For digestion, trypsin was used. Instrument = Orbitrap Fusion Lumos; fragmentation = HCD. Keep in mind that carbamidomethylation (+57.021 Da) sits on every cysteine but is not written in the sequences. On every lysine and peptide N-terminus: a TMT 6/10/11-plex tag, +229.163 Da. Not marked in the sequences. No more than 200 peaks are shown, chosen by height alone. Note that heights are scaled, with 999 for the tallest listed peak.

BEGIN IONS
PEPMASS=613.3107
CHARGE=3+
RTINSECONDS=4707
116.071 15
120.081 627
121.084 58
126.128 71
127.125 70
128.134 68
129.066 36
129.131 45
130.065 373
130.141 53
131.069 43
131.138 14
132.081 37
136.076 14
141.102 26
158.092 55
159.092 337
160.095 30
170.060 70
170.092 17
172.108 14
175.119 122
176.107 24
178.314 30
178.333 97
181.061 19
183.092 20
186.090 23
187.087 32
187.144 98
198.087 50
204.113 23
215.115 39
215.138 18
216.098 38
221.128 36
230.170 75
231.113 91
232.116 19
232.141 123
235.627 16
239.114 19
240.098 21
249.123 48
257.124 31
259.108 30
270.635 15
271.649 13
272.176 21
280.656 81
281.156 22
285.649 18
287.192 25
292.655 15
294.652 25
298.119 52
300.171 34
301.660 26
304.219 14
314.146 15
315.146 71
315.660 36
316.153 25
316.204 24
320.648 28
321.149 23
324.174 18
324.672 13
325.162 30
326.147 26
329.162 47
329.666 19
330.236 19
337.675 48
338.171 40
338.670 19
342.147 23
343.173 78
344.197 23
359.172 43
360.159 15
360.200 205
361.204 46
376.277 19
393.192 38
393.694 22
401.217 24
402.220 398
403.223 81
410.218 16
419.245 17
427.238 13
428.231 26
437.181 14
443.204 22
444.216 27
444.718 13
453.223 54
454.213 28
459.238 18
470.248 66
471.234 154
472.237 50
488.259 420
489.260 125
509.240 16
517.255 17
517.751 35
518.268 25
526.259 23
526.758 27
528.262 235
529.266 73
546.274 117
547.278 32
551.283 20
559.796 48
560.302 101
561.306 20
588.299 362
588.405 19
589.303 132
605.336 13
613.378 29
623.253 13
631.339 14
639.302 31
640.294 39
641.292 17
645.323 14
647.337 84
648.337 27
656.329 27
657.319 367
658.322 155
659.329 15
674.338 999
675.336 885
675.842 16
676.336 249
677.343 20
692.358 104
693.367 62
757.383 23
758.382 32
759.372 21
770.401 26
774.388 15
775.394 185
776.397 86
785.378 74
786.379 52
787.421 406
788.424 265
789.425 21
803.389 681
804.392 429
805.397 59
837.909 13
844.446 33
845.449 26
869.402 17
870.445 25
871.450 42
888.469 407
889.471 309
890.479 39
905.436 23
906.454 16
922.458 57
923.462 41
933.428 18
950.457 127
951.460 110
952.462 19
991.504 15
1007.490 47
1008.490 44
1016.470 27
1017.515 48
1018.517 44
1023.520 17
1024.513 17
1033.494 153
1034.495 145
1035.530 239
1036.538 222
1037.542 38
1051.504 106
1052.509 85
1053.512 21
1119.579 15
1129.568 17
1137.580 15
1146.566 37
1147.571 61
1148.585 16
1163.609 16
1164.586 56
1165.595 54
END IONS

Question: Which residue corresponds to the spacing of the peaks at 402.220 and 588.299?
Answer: Peak-to-peak difference 186.079; matches tryptophan (W), residue mass 186.079.

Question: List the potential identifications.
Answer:
1. GDWSQFTLWQQGR (99%)

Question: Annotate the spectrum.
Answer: y1 = 175.119; y2 = 232.141; y3 = 360.200; y4 = 488.259; y5 = 674.338; y5++ = 337.675; y6 = 787.421; y7 = 888.469; y8 = 1035.530; y8++ = 518.268; b1 = 287.192; b2 = 402.220; b3 = 588.299; b5 = 803.389; b6 = 950.457; b7 = 1051.504; b8 = 1164.586; y1-NH3 = 158.092; y2-NH3 = 215.115; y3-NH3 = 343.173; y4-H2O = 470.248; y4-NH3 = 471.234; y5-NH3++ = 329.162; y6-NH3 = 770.401; y7-NH3 = 871.450; b4-H2O = 657.319; b5-H2O = 785.378; b6-NH3 = 933.428; b7-H2O = 1033.494; b8-NH3 = 1147.571; a3 = 560.302; a5 = 775.394; a6 = 922.458; internal TL-CO = 187.144; internal SQ-H2O = 198.087; internal TL = 215.138; internal SQ = 216.098; internal FT-CO = 221.128; internal FT-H2O = 231.113; internal FT = 249.123; internal QQ = 257.124; internal LW-CO = 272.176; internal LW = 300.171; internal QQG = 314.146; internal WQ = 315.146; internal TLW = 401.217; internal LWQ = 428.231; internal WQQ = 443.204; immonium F = 120.081; immonium W = 159.092; intact tag = 230.170; reporter ion = 126.128; reporter ion = 127.125; reporter ion = 128.134; reporter ion = 129.131; reporter ion = 130.141; reporter ion = 131.138; immonium F iso1 = 121.084; immonium W iso1 = 160.095; internal FT-H2O iso1 = 232.116; y5-NH3++ iso1 = 329.666; y3 iso1 = 361.204; b2 iso1 = 403.223; y4-NH3 iso1 = 472.237; y4 iso1 = 489.260; a3 iso1 = 561.306; b3 iso1 = 589.303; b4-H2O iso1 = 658.322; b4-H2O iso2 = 659.329; y5 iso1 = 675.336; y5 iso2 = 676.336; y5 iso3 = 677.343; a5 iso1 = 776.397; b5-H2O iso1 = 786.379; y6 iso1 = 788.424; y6 iso2 = 789.425; b5 iso1 = 804.392; b5 iso2 = 805.397; y7 iso1 = 889.471; y7 iso2 = 890.479; a6 iso1 = 923.462; b6 iso1 = 951.460; b6 iso2 = 952.462; b7-H2O iso1 = 1034.495; y8 iso1 = 1036.538; y8 iso2 = 1037.542; b7 iso1 = 1052.509; b7 iso2 = 1053.512; b8-NH3 iso1 = 1148.585; b8 iso1 = 1165.595

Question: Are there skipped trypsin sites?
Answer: The peptide contains none.

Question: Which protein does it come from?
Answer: Aspartyl/asparaginyl beta-hydroxylase (ASPH, Q12797), residues 623 to 635.

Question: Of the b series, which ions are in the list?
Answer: b1, b2, b3, b5, b6, b7 and b8.

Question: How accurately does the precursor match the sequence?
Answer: Taking 613.3110 as the calculated m/z, the error equals -0.4 ppm.